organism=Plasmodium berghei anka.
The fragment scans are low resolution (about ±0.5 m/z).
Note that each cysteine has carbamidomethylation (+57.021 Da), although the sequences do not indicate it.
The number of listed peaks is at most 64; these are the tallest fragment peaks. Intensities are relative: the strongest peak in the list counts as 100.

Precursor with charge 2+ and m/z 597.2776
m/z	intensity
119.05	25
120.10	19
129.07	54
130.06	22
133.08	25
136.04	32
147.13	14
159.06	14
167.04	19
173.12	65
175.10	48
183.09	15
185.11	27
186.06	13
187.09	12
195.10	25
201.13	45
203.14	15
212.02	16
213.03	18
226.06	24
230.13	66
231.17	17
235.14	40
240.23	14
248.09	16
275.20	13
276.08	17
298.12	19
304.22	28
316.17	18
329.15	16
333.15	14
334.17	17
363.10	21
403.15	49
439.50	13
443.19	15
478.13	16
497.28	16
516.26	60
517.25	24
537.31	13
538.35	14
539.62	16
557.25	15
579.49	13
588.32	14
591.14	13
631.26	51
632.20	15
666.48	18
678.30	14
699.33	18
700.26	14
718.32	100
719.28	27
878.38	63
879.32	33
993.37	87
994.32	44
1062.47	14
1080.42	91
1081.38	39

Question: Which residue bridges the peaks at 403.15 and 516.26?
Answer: The interval measures 113.11 and matches leucine or isoleucine (L/I), residue mass 113.08.

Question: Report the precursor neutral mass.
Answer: The calculation (m/z − 1.00728) × 2 returns 1192.541 Da.

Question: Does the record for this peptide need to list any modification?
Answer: No, none to report.

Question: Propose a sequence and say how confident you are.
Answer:
#1 LSDCSDIVER, probability 99%

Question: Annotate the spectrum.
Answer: {"175.10": "y1", "304.22": "y2", "403.15": "y3", "516.26": "y4", "631.26": "y5", "718.32": "y6", "878.38": "y7", "993.37": "y8", "497.28": "y8++", "1080.42": "y9", "201.13": "b2", "678.30": "b6", "183.09": "b2-H2O", "298.12": "b3-H2O", "173.12": "a2", "316.17": "b3 or y5++", "588.32": "parent-H2O++", "517.25": "y4 iso1", "632.20": "y5 iso1", "719.28": "y6 iso1", "879.32": "y7 iso1", "994.32": "y8 iso1", "1081.38": "y9 iso1"}

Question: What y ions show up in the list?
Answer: y1, y2, y3, y4, y5, y6, y7, y8 and y9.

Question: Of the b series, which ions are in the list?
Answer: b2 and b6.

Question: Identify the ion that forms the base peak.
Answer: At m/z 718.32 the ion is y6, which denotes the last 6 residues (SDIVER), charge 1+.

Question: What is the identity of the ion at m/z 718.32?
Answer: m/z 718.32: y6, the last 6 residues (SDIVER), charge 1+.